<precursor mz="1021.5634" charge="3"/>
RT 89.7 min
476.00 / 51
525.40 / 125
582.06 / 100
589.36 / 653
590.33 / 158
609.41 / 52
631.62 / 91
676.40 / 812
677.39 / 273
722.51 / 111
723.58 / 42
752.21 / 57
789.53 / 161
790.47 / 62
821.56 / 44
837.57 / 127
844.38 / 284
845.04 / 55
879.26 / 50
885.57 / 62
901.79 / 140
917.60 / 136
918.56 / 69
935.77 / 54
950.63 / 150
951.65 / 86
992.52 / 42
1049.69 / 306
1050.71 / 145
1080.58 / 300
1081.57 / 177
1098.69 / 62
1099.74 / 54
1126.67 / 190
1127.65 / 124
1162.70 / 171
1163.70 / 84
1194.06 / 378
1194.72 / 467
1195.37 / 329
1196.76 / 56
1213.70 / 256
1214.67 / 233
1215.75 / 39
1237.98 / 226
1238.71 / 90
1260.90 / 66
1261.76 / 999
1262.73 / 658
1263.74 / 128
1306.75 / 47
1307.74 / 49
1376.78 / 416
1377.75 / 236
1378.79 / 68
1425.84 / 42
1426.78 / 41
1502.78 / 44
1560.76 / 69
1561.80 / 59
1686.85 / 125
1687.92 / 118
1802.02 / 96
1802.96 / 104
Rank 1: [iTRAQ8plex]-ANFAELVLVDPSPVLIYQISPSETR
How sure: very strong
Formula: C133[13C]7H224N33[15N]O42 | Error: +1.3 ppm | Share of listed intensity explained: 77% | Source protein: Squalene monooxygenase (Sqle, P52020) | Neutral mass: 3061.668 Da
Annotated peaks:
476.00 / 51 (?)
525.40 / 125 (b7^2)
582.06 / 100 (b8^2)
589.36 / 653 (y5)
590.33 / 158 (y5+i)
609.41 / 52 (a3)
631.62 / 91 (b9^2)
676.40 / 812 (y6)
677.39 / 273 (y6+i)
722.51 / 111 (?)
723.58 / 42 (?)
752.21 / 57 (y13^2)
789.53 / 161 (y7)
790.47 / 62 (y7+i)
821.56 / 44 (?)
837.57 / 127 (b5)
844.38 / 284 (y15^2)
845.04 / 55 (?)
879.26 / 50 (b14^2)
885.57 / 62 (?)
901.79 / 140 (y16^2)
917.60 / 136 (y8)
918.56 / 69 (y8+i)
935.77 / 54 (b15^2)
950.63 / 150 (b6)
951.65 / 86 (b6+i)
992.52 / 42 (?)
1049.69 / 306 (b7)
1050.71 / 145 (b7+i)
1080.58 / 300 (y9)
1081.57 / 177 (y9+i)
1098.69 / 62 (?)
1099.74 / 54 (?)
1126.67 / 190 (?)
1127.65 / 124 (?)
1162.70 / 171 (b8)
1163.70 / 84 (b8+i)
1194.06 / 378 (b19^2)
1194.72 / 467 (?)
1195.37 / 329 (?)
1196.76 / 56 (?)
1213.70 / 256 (y22^2)
1214.67 / 233 (?)
1215.75 / 39 (?)
1237.98 / 226 (b20^2)
1238.71 / 90 (?)
1260.90 / 66 (?)
1261.76 / 999 (b9)
1262.73 / 658 (b9+i)
1263.74 / 128 (?)
1306.75 / 47 (y11)
1307.74 / 49 (?)
1376.78 / 416 (b10)
1377.75 / 236 (b10+i)
1378.79 / 68 (?)
1425.84 / 42 (?)
1426.78 / 41 (?)
1502.78 / 44 (y13)
1560.76 / 69 (?)
1561.80 / 59 (?)
1686.85 / 125 (y15)
1687.92 / 118 (y15+i)
1802.02 / 96 (y16)
1802.96 / 104 (y16+i)

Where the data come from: The sample comes from Rattus rattus. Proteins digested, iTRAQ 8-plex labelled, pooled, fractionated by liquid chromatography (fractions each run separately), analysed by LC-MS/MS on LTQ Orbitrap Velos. Sample details: material: INS-1E insulinoma cells; strain: INS-1E. Peptides were generated by digestion with trypsin. The mass spectrometer used was LTQ Orbitrap Velos, with CID as the fragmentation method. The fragment scans are low resolution (about ±0.5 m/z).